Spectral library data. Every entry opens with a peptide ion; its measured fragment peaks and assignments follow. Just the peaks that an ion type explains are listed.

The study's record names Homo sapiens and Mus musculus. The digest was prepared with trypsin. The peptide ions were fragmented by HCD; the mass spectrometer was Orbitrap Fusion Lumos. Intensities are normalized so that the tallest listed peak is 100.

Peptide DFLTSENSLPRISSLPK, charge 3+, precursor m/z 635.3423
[147.113,3] (y1), [187.144,3] (LT-28 internal), [215.139,5] (LT internal), [226.155,7] (y2-18), [235.108,83] (a2), [244.166,36] (y2), [263.103,44] (b2), [357.251,2] (y3), [376.187,9] (b3), [449.280,3] (y8^2+)
[459.224,2] (b4-18), [477.235,5] (b4), [549.338,2] (y10^2+), [606.359,7] (y11^2+), [629.338,5] (precursor-18^3+), [670.881,11] (y12^2+), [705.391,2] (y13-18^2+), [714.397,48] (y13^2+), [755.915,4] (y14-18^2+), [756.412,7] (y14-17^2+)
[764.921,100] (y14^2+), [812.458,7] (y15-18^2+), [812.956,8] (y15-17^2+), [821.463,52] (y15^2+), [880.531,2] (y8-17), [897.552,11] (y8), [1010.634,3] (y9), [1097.665,2] (y10), [1211.710,2] (y11)
Estimated probability: 99%